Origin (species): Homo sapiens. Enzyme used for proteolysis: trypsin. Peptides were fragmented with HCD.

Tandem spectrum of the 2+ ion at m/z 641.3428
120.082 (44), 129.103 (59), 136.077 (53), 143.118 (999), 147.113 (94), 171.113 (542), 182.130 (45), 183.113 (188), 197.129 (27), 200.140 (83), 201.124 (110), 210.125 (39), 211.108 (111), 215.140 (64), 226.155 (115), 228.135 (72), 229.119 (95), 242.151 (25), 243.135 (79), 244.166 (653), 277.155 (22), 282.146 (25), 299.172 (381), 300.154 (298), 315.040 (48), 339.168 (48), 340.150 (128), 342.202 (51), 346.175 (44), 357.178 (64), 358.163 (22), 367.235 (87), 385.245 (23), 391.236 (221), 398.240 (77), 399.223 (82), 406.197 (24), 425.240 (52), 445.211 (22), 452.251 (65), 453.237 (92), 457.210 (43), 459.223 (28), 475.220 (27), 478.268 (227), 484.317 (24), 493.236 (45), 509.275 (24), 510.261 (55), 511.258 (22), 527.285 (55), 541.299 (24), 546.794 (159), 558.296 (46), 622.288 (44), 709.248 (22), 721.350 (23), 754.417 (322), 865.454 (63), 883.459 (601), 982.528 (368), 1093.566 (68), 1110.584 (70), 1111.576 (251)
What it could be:
1) GIQVEIYSFPK with an M+1 precursor	45%
2) GIQ[Deamidated]VEIYSFPK	40%
A deamidated peptide is hard to tell from a heavier isotope of the unmodified one.
Assignments (first sequence):
120.082,F immonium
129.103,y1-H2O
136.077,Y immonium
143.118,a2
147.113,y1
171.113,b2
200.140,internal QV-CO
201.124,internal VE-CO
211.108,internal VE-H2O
215.140,internal EI-CO
226.155,y2-H2O
228.135,internal QV
229.119,internal VE
242.151,internal IQ
243.135,internal EI
244.166,y2
277.155,internal IY
282.146,b3-NH3
299.172,b3
339.168,internal QVE-H2O
342.202,internal VEI
357.178,internal QVE
391.236,y3
398.240,b4
406.197,internal EIY
478.268,y4
509.275,b5-H2O
510.261,b5-NH3
511.258,internal IYSF
527.285,b5
546.794,y9-H2O++
754.417,y6
865.454,y7-H2O
883.459,y7
982.528,y8
1093.566,y9-NH3
1110.584,y9